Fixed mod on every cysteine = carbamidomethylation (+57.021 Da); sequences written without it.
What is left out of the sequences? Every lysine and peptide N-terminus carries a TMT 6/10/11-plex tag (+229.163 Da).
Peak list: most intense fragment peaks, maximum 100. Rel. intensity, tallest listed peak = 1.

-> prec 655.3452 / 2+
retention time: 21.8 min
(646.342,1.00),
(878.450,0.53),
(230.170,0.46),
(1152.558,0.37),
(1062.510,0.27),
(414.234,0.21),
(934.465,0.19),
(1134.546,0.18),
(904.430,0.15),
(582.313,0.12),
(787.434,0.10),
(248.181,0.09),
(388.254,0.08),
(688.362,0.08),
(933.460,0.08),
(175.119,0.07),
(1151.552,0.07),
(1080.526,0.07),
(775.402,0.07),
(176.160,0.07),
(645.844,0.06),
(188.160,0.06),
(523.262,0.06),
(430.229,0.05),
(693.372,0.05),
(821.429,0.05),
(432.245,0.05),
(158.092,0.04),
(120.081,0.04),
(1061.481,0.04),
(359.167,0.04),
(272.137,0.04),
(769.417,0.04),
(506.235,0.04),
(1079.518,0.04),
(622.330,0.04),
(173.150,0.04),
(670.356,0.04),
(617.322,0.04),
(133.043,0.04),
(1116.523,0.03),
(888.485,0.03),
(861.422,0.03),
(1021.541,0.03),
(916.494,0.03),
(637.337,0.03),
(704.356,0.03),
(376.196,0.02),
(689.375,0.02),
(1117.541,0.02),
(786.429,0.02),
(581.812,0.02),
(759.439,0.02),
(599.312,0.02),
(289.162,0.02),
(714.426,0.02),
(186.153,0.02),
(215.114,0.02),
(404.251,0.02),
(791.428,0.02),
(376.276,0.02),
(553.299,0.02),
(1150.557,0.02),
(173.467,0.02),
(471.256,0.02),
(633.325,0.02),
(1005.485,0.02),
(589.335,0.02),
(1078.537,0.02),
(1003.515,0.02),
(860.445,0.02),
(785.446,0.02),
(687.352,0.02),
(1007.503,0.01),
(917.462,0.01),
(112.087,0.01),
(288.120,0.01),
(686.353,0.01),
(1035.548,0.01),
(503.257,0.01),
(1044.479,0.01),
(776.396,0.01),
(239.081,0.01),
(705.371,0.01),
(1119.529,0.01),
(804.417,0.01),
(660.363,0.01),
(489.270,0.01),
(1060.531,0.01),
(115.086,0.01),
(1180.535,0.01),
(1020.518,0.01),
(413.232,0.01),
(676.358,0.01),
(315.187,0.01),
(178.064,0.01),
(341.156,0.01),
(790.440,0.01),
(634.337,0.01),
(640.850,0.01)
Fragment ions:
112.087  Imm-R-17
120.081  Imm-F
158.092  y1-17
175.119  y1
215.114  y2-17
230.170  intact tag
272.137  y3-17
289.162  y3
359.167  y4-17
376.196  y4
404.251  a1
432.245  b1
471.256  b2-18
489.270  b2
506.235  y5-17
523.262  y5
589.335  a3
599.312  b3-18
617.322  b3
622.330  y6
646.342  precursor-18(2+)
660.363  a4
670.356  b4-18
688.362  b4
693.372  y7
759.439  a5
769.417  b5-18
787.434  b5
821.429  y8
860.445  y9-18
861.422  y9-17
878.450  y9
916.494  b6-18
917.462  b6-17
1003.515  b7-18
1021.541  b7
1060.531  b8-18
1078.537  b8
Plausible peptides:
1) W(+15.99)GQAVFSGGR [90%]
Mods: oxidation on W1; Monoisotopic mass: 1308.6778 Da; Matched intensity: 51%; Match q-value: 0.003; Protein's organism: Chlamydomonas reinhardtii; Measured neutral mass: 1308.676 Da; Order not shown by the fragments: none

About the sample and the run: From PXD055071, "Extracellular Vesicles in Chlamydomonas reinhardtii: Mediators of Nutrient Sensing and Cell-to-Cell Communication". Organism(s): Chlamydomonas reinhardtii. Sample details: material: extracellular vesicles from culture medium. Enzyme used for proteolysis: trypsin. Instrument: Orbitrap Fusion (fragmentation by HCD).